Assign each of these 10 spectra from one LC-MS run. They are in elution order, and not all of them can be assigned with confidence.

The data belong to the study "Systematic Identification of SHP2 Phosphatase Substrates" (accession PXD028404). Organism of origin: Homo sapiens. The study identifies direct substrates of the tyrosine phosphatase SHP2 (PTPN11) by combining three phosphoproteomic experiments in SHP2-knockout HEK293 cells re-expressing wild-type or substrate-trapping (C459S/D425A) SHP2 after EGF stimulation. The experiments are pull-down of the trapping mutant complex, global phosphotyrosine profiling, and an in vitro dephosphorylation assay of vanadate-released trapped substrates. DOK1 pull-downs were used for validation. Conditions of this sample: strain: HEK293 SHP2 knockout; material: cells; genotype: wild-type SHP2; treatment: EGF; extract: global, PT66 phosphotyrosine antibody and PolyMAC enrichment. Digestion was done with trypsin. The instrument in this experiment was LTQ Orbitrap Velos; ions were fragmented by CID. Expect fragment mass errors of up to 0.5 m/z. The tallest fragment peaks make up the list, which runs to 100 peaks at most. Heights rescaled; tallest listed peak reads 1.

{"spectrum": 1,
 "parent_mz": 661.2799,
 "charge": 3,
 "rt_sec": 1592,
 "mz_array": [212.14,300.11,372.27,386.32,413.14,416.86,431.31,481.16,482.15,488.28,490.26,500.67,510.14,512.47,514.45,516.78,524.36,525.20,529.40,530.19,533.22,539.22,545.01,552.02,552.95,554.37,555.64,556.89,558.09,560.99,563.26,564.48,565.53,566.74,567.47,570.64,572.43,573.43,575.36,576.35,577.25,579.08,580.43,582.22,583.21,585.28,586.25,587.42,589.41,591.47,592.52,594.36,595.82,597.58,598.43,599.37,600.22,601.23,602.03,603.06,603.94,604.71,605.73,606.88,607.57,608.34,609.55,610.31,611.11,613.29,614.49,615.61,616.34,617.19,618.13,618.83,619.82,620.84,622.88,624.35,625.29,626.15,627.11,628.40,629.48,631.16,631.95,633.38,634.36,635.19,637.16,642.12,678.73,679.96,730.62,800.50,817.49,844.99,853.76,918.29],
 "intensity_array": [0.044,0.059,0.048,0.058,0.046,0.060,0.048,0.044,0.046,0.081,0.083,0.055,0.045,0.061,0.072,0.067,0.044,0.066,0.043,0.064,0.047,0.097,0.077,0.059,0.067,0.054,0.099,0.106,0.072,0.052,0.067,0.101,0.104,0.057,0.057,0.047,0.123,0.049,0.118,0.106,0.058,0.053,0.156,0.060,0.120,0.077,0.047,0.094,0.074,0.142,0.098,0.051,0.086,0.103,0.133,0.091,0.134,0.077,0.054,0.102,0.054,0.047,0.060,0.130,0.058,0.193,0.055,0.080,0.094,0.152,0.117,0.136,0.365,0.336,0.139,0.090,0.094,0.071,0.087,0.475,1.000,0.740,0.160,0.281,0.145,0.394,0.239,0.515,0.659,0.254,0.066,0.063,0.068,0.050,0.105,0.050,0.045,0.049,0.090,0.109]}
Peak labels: 539.22 = y8^2+, 386.32 = b3 +RQT, 817.49 = b7, 631.16 = b10^2+ +SNY[Phospho], 583.21 = b5-18 or y9^2+
Possible sequences: {"RQTQSESSNY[Phospho]DSELEK isolated at M+1": "40%"}

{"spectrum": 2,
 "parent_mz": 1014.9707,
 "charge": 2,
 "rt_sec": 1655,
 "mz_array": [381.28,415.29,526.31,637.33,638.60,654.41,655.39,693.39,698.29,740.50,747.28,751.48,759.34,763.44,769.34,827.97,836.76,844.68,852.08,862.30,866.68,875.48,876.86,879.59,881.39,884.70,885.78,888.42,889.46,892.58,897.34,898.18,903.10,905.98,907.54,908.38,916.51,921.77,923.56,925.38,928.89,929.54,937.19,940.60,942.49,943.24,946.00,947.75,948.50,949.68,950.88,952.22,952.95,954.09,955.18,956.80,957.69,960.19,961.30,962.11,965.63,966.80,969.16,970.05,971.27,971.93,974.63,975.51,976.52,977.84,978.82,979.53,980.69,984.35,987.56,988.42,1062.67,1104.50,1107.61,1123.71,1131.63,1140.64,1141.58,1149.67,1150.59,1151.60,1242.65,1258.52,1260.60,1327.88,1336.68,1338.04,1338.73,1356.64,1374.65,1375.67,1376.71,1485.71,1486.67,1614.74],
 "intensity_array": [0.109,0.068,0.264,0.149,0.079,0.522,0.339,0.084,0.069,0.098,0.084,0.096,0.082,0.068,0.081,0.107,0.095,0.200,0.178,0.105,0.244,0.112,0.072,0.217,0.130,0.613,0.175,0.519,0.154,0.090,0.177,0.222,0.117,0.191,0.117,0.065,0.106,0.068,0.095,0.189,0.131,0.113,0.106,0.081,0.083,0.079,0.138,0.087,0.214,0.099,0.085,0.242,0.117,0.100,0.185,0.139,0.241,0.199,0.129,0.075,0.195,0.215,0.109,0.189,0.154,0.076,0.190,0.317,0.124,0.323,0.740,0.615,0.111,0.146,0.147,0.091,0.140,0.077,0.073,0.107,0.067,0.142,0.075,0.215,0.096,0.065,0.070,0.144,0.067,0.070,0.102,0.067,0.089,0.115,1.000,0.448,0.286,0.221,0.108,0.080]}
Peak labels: 888.42 = y8, 975.51 = y9 +S, 1062.67 = y10 +S, 1149.67 = y11 +S, 1374.65 = y13 +PQ, 884.70 = y16^2+ +HQQ, 526.31 = b4, 654.41 = b5 +Q, 751.48 = b6 +P, 879.59 = b7 +Q, 1140.64 = b10 +SSS, 1336.68 = b12 +PV, 1131.63 = y11-18, 1260.60 = y12-17, 1356.64 = y13-18, 1485.71 = y14-17, 637.33 = b5-17, 948.50 = b8-18, 889.46 = y8 13C, 949.68 = b8-18 13C, 976.52 = y9 13C, 1141.58 = b10 13C, 1150.59 = y11 13C, 1375.67 = y13 13C, 1486.67 = y14-17 13C
Possible sequences: {"FIHQQPQSSSPVY[Phospho]GSSAK isolated at M+1": "95%"}
Intensity explained: 36% | From protein: Paxillin (PXN, P49023) | Organism: Homo sapiens | Order not shown by the fragments: F1-I2, H3-Q4, P11-V12, Y13-K18

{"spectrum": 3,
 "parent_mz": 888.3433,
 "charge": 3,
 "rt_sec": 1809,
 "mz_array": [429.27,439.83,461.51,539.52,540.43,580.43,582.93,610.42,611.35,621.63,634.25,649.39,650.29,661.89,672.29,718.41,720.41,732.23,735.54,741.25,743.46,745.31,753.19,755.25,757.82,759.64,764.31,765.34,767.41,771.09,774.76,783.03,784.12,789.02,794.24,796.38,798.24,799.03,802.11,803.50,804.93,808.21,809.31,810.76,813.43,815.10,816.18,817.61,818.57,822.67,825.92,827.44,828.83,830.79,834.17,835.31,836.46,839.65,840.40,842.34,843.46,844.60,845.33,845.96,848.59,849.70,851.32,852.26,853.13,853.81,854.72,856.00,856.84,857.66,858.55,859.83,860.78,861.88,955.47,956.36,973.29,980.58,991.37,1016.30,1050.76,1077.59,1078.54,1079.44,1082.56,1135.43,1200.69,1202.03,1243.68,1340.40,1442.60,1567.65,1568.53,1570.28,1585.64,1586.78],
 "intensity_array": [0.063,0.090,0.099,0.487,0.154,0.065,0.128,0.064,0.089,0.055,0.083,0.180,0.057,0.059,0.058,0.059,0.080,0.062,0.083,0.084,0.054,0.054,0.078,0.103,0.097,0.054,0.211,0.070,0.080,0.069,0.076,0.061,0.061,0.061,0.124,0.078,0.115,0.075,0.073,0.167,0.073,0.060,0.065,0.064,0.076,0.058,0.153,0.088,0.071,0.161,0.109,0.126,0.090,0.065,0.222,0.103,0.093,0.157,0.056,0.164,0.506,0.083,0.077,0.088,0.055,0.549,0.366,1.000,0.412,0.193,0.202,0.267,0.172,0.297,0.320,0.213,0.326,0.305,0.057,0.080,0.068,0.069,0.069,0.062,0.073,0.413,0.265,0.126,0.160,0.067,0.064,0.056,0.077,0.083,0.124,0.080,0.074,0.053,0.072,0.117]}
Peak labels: 461.51 = y4, 649.39 = y6 +GM, 764.31 = y7 +D, 980.58 = y9 +SE, 1077.59 = y10 +P, 539.52 = y10^2+, 582.93 = y11^2+ +S, 611.35 = y12^2+ +G, 1340.40 = b12, 1585.64 = b15 +TGS, 1567.65 = b15-18, 650.29 = y6 13C, 765.34 = y7 13C, 1078.54 = y10 13C, 1568.53 = b15-18 13C
Possible sequences: {"LQEEGGGS[Phospho]DEEETGSPSEDGMQSAR isolated at M+1": "90%"}
Intensity explained: 17% | From protein: Periodic tryptophan protein 1 homolog (PWP1, Q13610) | Organism: Homo sapiens | Order not shown by the fragments: L1-E12, S17-E18, G20-M21, Q22-R25

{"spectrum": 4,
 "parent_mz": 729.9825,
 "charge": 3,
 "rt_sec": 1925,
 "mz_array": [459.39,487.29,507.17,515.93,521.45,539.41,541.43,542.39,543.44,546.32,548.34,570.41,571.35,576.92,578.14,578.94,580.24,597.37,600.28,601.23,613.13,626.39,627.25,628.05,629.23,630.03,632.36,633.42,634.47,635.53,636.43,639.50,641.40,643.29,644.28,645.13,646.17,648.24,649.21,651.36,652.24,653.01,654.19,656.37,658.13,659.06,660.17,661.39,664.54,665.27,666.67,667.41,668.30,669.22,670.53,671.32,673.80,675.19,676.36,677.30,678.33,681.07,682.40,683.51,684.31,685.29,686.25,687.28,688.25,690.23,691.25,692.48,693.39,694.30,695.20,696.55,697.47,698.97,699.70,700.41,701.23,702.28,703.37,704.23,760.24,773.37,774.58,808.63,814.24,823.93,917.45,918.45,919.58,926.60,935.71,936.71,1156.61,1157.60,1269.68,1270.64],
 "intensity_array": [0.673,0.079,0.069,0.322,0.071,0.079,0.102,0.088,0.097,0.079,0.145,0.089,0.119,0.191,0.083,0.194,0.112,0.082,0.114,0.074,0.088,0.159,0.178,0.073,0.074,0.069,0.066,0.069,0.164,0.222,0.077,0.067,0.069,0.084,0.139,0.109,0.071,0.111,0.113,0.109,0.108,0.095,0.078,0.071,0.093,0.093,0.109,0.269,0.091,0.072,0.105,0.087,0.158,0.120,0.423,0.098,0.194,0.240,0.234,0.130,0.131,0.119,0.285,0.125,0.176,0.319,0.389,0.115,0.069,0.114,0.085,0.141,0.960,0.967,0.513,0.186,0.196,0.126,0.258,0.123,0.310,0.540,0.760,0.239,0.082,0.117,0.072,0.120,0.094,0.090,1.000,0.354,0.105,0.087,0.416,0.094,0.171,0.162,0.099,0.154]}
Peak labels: 917.45 = y7, 459.39 = y7^2+, 515.93 = y8^2+ +L, 580.24 = y9^2+ +E, 702.28 = y11^2+ +NE, 935.71 = y15^2+, 670.53 = b6, 1156.61 = b10, 578.94 = b10^2+, 1269.68 = b11 +L, 635.53 = b11^2+, 918.45 = y7 13C
Possible sequences: {"STQPQQNNEELPTY[Phospho]EEAK isolated at M+2": "60%"}

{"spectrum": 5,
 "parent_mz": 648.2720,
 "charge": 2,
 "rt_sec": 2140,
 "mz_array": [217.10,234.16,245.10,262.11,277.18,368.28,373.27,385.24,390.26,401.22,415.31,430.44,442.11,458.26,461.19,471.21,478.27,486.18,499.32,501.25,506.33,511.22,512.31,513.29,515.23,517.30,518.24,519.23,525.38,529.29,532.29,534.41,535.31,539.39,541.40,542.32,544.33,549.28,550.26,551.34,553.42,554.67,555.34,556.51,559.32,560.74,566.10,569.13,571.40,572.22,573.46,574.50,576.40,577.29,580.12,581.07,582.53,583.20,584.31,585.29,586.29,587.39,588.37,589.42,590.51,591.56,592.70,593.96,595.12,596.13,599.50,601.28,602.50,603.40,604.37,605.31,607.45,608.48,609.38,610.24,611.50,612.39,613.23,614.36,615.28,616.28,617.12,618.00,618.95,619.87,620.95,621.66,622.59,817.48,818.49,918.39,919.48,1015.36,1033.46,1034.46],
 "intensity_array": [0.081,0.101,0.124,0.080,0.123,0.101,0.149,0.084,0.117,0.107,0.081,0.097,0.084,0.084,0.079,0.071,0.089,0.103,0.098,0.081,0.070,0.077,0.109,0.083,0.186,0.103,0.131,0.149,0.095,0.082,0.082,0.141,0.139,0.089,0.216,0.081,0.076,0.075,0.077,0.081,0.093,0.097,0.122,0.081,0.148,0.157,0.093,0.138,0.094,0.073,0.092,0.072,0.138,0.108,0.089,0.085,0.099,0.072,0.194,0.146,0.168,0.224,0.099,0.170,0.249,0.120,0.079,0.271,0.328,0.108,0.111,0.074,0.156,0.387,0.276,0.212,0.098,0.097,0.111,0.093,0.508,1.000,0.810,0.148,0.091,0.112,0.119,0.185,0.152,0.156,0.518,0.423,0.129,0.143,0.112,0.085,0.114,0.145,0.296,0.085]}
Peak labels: 390.26 = y2 +Y[Phospho]K, 519.23 = y3 +E, 817.48 = y6 +GLQ, 918.39 = y7 +T, 1033.46 = y8 +D, 262.11 = b2 +NF, 478.27 = b4 +DT, 245.10 = b2-17, 461.19 = b4-17, 518.24 = b5-17, 234.16 = a2, 1034.46 = y8 13C
Possible sequences: {"NFDTGLQEY[Phospho]K isolated at M+1": "85%"}
Intensity explained: 10% | From protein: Occludin (OCLN, Q16625) | Organism: Homo sapiens | Order not shown by the fragments: N1-F2, G5-Q7, Y9-K10

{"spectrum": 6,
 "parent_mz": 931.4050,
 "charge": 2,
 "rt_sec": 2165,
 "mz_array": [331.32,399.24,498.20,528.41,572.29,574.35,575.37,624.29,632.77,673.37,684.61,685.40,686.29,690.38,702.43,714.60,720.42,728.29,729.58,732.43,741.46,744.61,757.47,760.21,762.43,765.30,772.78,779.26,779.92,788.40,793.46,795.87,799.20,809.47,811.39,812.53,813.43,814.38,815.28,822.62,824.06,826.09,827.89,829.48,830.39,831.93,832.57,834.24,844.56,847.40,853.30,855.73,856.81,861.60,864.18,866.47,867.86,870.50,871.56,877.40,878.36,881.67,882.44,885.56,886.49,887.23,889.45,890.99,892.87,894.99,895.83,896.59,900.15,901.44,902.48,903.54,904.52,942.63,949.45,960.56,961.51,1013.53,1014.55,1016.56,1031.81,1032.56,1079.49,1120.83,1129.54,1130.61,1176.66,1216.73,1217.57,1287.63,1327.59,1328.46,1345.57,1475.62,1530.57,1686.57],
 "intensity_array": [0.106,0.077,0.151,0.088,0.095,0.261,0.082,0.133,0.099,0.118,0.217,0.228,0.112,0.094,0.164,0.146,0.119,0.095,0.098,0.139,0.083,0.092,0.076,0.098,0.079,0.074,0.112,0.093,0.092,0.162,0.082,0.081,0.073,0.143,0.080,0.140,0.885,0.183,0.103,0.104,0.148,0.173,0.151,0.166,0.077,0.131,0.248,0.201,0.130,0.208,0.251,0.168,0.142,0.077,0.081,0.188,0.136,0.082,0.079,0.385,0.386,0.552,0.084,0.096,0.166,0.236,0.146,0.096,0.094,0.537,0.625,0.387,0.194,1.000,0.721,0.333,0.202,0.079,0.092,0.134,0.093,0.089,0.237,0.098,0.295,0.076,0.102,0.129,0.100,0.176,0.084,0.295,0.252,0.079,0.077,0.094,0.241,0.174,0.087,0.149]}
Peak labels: 331.32 = y3 +GVR, 574.35 = y4 +Y[Phospho], 702.43 = y5 +Q, 901.44 = y7 +AQ, 1014.55 = y8 +L, 1129.54 = y9 +D, 1216.73 = y10 +S, 1345.57 = y11 +E, 673.37 = y11^2+, 788.40 = y13^2+ +TE, 824.06 = y14^2+ +A, 881.67 = y15^2+ +D, 732.43 = b7, 847.40 = b8 +D, 960.56 = b9 +L, 1287.63 = b12 +AQQ, 1530.57 = b13 +Y[Phospho], 813.43 = y6-17, 1327.59 = y11-18, 498.20 = b5-18, 829.48 = b8-18, 942.63 = b9-18, 1013.53 = b10-18, 575.37 = y4 13C, 814.38 = y6-17 13C, 902.48 = y7 13C, 961.51 = b9 13C, 1217.57 = y10 13C
Possible sequences: {"VDATEESDLAQQY[Phospho]GVR isolated at M+1": "99%"}
Intensity explained: 38% | From protein: Protein disulfide-isomerase (P4HB, P07237) | Organism: Homo sapiens | Order not shown by the fragments: T4-E5, A10-Q11, G14-R16

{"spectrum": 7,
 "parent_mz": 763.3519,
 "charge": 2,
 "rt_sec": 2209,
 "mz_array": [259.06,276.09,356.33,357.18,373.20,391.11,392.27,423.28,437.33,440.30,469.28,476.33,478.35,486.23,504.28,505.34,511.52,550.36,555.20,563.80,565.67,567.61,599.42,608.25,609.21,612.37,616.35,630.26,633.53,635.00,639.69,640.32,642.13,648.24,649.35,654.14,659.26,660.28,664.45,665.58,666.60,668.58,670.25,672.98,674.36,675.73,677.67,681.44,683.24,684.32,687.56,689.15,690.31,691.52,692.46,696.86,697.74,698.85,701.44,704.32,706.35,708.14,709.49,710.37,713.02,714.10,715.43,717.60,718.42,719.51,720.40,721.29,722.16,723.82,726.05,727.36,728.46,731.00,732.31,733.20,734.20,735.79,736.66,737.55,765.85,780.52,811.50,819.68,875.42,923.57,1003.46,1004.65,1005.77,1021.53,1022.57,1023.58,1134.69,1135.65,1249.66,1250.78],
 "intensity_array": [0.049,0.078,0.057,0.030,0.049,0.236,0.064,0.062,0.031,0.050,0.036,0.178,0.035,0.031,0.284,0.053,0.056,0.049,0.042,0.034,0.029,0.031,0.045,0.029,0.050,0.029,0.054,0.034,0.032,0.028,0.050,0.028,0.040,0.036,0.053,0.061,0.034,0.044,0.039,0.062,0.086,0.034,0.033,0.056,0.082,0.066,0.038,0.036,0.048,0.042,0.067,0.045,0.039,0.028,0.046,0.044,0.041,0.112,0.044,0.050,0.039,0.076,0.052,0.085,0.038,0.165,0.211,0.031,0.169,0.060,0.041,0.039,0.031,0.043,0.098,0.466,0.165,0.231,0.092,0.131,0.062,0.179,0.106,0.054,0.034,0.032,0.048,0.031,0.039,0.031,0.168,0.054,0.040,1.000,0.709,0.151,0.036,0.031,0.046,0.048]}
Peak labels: 1021.53 = y8, 1134.69 = y9 +I, 1249.66 = y10 +D, 276.09 = b2 +M[Oxidation]Q, 391.11 = b3 +D, 504.28 = b4 +I, 714.10 = b6 +PI, 1003.46 = y8-18, 259.06 = b2-17, 373.20 = b3-18, 486.23 = b4-18, 476.33 = a4, 392.27 = b3 13C, 505.34 = b4 13C, 1004.65 = y8-18 13C, 1022.57 = y8 13C, 1135.65 = y9 13C
Possible sequences: {"M[Oxidation]QDIPIY[Phospho]ANVHK isolated at M+1": "55%"}

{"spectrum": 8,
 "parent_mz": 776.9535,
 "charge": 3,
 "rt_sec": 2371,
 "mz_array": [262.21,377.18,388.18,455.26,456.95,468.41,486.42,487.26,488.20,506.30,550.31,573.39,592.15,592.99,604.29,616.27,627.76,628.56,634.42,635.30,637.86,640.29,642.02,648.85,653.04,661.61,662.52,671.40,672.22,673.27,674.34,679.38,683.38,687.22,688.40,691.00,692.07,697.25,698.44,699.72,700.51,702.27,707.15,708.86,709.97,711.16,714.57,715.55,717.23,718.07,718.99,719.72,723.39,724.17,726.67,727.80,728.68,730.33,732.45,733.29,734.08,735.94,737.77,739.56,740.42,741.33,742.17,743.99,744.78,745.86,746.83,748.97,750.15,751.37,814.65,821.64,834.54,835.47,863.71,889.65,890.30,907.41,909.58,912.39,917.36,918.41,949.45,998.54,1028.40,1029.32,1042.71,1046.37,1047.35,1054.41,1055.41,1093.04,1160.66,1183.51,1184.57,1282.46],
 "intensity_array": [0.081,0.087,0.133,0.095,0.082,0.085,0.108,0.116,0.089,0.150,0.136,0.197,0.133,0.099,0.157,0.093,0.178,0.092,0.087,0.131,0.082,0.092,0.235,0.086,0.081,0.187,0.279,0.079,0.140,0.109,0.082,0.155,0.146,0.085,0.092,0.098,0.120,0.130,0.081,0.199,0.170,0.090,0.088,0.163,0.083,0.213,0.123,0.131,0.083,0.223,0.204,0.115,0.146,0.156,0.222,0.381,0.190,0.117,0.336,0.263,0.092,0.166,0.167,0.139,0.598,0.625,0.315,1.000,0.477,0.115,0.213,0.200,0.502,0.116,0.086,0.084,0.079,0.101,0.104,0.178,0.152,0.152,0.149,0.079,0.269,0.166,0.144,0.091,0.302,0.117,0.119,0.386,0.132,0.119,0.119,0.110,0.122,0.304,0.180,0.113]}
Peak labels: 262.21 = y2 +DK, 377.18 = y3 +D, 506.30 = y4 +E, 635.30 = y5 +E, 750.15 = y6 +D, 917.36 = y7 +S[Phospho], 1046.37 = y8 +E, 573.39 = y9^2+ +V, 637.86 = y10^2+ +E, 550.31 = b5, 679.38 = b6 +E, 907.41 = b8 +VE, 1054.41 = b9 +M[Oxidation], 1183.51 = b10 +E, 1282.46 = b11 +V, 642.02 = b11^2+, 1028.40 = y8-18, 743.99 = prec-98^3+, 918.41 = y7 13C, 1029.32 = y8-18 13C, 1047.35 = y8 13C, 1184.57 = b10 13C
Possible sequences: {"FGESEEVEM[Oxidation]EVES[Phospho]DEEDDK isolated at M+1": "99%"}
Intensity explained: 29% | From protein: Splicing factor 3A subunit 1 (SF3A1, Q15459) | Organism: Homo sapiens | Order not shown by the fragments: F1-E5, V7-E8, D18-K19

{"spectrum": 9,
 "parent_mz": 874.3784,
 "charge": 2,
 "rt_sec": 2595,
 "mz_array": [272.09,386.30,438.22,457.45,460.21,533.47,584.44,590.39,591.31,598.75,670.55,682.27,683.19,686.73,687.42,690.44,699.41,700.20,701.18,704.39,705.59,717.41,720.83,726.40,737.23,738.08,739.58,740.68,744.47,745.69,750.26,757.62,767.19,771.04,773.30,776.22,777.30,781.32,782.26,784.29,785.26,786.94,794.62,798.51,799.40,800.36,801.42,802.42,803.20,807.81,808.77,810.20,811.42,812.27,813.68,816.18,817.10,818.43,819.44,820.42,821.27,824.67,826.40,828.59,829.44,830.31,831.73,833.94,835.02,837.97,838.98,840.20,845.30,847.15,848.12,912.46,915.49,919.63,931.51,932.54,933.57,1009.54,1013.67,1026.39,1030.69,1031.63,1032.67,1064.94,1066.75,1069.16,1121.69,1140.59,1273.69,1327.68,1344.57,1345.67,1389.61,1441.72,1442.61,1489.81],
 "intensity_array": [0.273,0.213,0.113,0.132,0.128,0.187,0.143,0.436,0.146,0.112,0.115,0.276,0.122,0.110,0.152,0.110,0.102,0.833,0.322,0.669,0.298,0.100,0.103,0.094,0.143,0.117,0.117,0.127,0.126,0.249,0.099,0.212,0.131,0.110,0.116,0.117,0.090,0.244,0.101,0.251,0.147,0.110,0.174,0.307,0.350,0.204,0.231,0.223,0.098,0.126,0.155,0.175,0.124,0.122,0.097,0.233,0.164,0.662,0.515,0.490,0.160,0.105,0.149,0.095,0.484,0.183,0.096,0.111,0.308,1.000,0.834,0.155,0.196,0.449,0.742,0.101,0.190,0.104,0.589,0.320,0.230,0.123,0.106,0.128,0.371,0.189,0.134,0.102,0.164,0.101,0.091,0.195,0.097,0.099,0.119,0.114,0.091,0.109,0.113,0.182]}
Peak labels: 272.09 = y2 +PR, 386.30 = y3 +N, 533.47 = y4 +F, 590.39 = y5 +G, 704.39 = y6 +N, 818.43 = y7 +N, 931.51 = y8 +L, 1030.69 = y9 +V, 1273.69 = y10 +Y[Phospho], 1489.81 = y12 +TD, 717.41 = b5, 816.18 = b6 +V, 700.20 = b5-17, 799.40 = b6-17, 912.46 = b7-17, 1026.39 = b8-17, 1344.57 = b11-17, 591.31 = y5 13C, 701.18 = b5-17 13C, 800.36 = b6-17 13C, 932.54 = y8 13C, 1031.63 = y9 13C, 1345.67 = b11-17 13C
Possible sequences: {"QETDY[Phospho]VLNNGFNPR isolated at M+1": "90%", "QET[Phospho]DYVLNNGFNPR isolated at M+1": "5%"}
Intensity explained: 32% | From protein: 1-phosphatidylinositol 4,5-bisphosphate phosphodiesterase delta-3 (PLCD3, Q8N3E9) | Organism: Homo sapiens | Order not shown by the fragments: Q1-E2, T3-D4, P13-R14

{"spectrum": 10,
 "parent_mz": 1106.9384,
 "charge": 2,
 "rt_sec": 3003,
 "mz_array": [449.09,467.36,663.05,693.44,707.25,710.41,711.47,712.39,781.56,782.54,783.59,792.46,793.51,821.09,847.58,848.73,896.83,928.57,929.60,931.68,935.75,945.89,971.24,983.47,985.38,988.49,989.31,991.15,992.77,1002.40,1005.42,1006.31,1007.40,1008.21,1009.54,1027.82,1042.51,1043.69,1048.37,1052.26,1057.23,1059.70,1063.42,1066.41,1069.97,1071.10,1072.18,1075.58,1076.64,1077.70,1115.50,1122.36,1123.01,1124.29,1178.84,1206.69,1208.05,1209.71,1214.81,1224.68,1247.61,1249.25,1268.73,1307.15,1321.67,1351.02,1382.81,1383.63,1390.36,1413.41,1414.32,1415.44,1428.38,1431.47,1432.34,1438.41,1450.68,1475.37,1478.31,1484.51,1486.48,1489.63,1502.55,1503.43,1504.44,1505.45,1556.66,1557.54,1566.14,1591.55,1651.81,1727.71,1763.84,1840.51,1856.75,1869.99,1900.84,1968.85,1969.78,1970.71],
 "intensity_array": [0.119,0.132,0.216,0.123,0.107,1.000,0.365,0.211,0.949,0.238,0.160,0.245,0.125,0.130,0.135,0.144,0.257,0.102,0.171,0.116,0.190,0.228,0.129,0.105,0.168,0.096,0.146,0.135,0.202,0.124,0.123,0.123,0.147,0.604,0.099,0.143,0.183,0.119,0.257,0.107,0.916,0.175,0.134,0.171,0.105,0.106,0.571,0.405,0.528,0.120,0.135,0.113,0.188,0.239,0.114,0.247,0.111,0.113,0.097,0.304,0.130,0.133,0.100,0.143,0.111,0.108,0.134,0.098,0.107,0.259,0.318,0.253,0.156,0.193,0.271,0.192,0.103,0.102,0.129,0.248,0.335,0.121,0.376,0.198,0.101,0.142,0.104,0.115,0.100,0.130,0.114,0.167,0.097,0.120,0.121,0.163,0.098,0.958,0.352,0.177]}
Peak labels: 710.41 = y8, 781.56 = y9 +A, 928.57 = y10 +M[Oxidation], 1075.58 = y11 +F, 1206.69 = y12 +M, 1651.81 = y15 +SDY[Phospho], 1006.31 = b8, 1431.47 = b11 +MFM[Oxidation], 1502.55 = b12 +A, 1727.71 = b15 +PGA, 1968.85 = b18 +GAI, 467.36 = y5-18, 693.44 = y8-17, 989.31 = b8-17, 1413.41 = b11-18, 1484.51 = b12-18, 711.47 = y8 13C, 782.54 = y9 13C, 1503.43 = b12 13C, 1969.78 = b18 13C
Possible sequences: {"DNDSESDY[Phospho]MFM[Oxidation]APGAGAIPK isolated at M+1": "85%"}
Intensity explained: 32% | From protein: Insulin receptor substrate 4 (IRS4, O14654) | Organism: Homo sapiens | Order not shown by the fragments: D1-E5, S6-Y8, P13-A15, G16-I18, P19-K20